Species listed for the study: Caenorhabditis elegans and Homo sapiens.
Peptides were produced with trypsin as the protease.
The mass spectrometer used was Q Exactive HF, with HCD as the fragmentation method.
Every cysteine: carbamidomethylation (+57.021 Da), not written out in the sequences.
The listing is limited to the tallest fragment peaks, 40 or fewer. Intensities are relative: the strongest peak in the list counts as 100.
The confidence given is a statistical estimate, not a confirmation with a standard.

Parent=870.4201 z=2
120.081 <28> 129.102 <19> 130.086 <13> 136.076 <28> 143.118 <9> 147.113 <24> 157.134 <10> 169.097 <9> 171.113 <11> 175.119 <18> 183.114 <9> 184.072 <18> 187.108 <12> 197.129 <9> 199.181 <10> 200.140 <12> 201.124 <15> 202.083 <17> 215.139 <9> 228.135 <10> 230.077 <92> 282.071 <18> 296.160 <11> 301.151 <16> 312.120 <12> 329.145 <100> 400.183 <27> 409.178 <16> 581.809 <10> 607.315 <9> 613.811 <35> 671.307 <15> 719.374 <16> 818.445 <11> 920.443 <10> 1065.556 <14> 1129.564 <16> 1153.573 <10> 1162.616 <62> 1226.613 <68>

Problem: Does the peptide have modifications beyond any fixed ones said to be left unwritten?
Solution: Yes. Modification(s): oxidation on M13.

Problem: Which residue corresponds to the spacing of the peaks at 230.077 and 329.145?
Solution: Peak-to-peak difference 99.068; matches valine (V), residue mass 99.068.

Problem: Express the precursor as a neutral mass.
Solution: 1738.826 Da, where the mass equals 2 times (m/z − 1.00728).

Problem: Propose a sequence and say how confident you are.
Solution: NDVANPPTLFYVM(ox)DK
Confidence: very high, 99%

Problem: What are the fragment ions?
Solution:
- b3, 329.145
- b2, 230.077
- y10, 1226.613
- y10-64, 1162.616
- y10(2+), 613.811
- immonium F, 120.081
- immonium Y, 136.076
- b4, 400.183
- y1, 147.113
- y1-18, 129.102
- a2, 202.083
- y9, 1129.564
- internal PPTLFY, 719.374
- a3, 301.151
- y3, 409.178
- y5, 671.307
- y9-64, 1065.556
- y1-17, 130.086
- b3-17, 312.120
- internal PPT, 296.160
- internal VA, 171.113
- y10-64(2+), 581.809
- internal VA-28, 143.118
- internal TL-18, 197.129
- internal TL, 215.139